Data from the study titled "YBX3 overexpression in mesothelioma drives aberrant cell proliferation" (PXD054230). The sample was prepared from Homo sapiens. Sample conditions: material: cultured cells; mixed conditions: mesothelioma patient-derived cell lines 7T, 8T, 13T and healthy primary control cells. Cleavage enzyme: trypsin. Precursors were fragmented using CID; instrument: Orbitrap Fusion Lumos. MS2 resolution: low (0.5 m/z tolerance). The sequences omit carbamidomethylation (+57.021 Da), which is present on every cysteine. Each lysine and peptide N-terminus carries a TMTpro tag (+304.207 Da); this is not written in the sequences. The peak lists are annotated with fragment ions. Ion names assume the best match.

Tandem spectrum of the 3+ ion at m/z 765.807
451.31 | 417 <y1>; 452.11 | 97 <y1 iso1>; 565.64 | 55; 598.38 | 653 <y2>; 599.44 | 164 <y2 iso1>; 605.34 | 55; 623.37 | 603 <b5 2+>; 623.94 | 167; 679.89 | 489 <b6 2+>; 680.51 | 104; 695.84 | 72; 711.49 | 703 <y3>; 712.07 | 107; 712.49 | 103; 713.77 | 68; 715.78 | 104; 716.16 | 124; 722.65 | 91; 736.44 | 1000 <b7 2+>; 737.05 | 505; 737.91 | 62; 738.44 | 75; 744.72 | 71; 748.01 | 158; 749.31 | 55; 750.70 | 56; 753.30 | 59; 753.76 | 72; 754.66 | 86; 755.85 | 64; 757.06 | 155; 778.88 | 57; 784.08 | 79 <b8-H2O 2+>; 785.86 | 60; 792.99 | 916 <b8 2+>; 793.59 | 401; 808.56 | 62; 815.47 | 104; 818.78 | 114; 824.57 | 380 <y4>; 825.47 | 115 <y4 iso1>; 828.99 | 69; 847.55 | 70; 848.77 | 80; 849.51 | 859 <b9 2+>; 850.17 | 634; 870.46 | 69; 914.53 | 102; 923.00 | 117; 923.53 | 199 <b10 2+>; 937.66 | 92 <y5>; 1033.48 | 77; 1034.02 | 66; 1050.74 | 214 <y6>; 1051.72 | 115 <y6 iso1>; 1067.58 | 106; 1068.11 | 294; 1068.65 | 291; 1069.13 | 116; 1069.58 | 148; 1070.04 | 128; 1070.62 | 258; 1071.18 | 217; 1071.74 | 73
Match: YKETDLLILFK
Confidence in the match: high
Elemental formula: C91[13C]21H182N16[15N]6O27
Share of listed intensity explained: 53%
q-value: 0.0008
From protein: Lupus La protein (SSB, P05455)
Protein's organism: Homo sapiens
Measured neutral mass: 2294.399 Da
Residues the ladder does not order: Y1-D5